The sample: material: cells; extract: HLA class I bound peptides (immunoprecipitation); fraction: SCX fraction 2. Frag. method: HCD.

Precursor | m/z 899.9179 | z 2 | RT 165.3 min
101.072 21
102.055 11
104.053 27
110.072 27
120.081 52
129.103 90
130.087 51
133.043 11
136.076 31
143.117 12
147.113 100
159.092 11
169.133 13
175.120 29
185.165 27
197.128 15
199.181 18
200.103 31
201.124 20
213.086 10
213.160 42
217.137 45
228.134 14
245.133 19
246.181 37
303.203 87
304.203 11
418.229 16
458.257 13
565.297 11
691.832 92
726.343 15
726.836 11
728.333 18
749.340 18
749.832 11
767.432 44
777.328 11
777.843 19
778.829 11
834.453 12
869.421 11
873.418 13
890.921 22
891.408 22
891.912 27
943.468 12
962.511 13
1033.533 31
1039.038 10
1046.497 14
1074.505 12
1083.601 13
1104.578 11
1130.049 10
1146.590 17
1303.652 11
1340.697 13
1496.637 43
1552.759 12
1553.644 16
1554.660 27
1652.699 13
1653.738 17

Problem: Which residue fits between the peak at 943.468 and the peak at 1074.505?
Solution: A difference of 131.037 is observed; it matches methionine (M), residue mass 131.040.

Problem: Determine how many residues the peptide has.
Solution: 16 amino acid residues.

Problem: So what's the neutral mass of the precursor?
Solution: 1797.821 Da, the result of (m/z minus 1.00728) times 2.

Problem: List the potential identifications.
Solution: MLGN[Deamidated]GRLEAMC[Carbamidomethyl]FDGVK
Estimated probability: 99%

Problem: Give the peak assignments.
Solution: 102.06 [imm(E)], 104.05 [imm(M)], 120.08 [imm(F)], 129.10 [y1-18], 130.09 [y1-17], 133.04 [imm(C(cam))], 147.11 [y1], 217.14 [a2], 245.13 [b2], 246.18 [y2], 303.20 [y3], 418.23 [y4], 565.30 [y5], 691.83 [y12(2+)], 749.34 [y13(2+)], 777.33 [b14(2+)], 777.84 [y14(2+)], 890.92 [precursor-18(2+)], 891.41 [precursor-17(2+)], 891.91 [precursor-17(2+) 13C], 943.47 [b9], 1074.51 [b10], 1496.64 [b13], 1553.64 [b14], 1554.66 [b14 13C], 1652.70 [b15]